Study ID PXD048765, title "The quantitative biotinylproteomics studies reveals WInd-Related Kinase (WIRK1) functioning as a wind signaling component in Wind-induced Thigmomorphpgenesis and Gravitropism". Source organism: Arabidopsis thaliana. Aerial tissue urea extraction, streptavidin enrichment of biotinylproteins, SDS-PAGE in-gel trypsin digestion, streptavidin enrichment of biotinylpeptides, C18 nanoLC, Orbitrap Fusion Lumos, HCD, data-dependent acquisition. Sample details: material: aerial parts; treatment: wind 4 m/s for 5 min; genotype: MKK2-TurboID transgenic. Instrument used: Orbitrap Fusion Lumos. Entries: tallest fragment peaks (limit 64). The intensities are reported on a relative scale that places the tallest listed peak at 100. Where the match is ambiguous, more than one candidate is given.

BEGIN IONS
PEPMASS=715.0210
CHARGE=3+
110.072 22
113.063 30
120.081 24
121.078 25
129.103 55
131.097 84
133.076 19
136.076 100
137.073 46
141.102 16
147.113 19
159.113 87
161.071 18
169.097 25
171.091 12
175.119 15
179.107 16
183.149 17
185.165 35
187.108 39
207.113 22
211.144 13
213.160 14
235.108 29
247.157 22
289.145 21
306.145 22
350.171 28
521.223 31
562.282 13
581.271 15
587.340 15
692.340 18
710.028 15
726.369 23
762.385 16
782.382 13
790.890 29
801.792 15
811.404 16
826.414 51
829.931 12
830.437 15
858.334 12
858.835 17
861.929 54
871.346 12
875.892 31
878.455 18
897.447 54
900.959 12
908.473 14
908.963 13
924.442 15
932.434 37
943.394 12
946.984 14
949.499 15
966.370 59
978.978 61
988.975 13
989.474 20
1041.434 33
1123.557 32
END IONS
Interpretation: SVYAAAEQTVSSAGSAVM[Oxidation]KNR
Confidence in the match: very high, 99%
PTMs: oxidation on M18
Elemental formula: C88H147N27O33S
Precursor mass error: +1.7 ppm
Matched intensity: 45%
Backbone bonds with an ion: 10 of 20
Protein: Binding partner of ACD11 1 (BPA1, Q9LFD5)
Protein positions: 178-198
Organism: Arabidopsis thaliana
Precursor neutral mass: 2142.041 Da
Fragment ions: imm. Y = 136.08, a2 = 159.11, b2-H2O = 169.10, y1 = 175.12, b2 = 187.11, internal YA-CO = 207.11, internal YA = 235.11, internal YAA = 306.15, b3 = 350.17, y11 2+ = 562.28, y14 2+ = 726.37, y15-NH3 2+ = 782.38, y15 2+ = 790.89, y16 2+ = 826.41, y17-CH4SO 2+ = 829.93, y17-CH4SO 2+ isotope = 830.44, y17 2+ = 861.93, y8 = 878.46, y18 2+ = 897.45, y19-CH4SO 2+ = 946.98, y9 = 949.50, y19 2+ = 978.98, y11 = 1123.56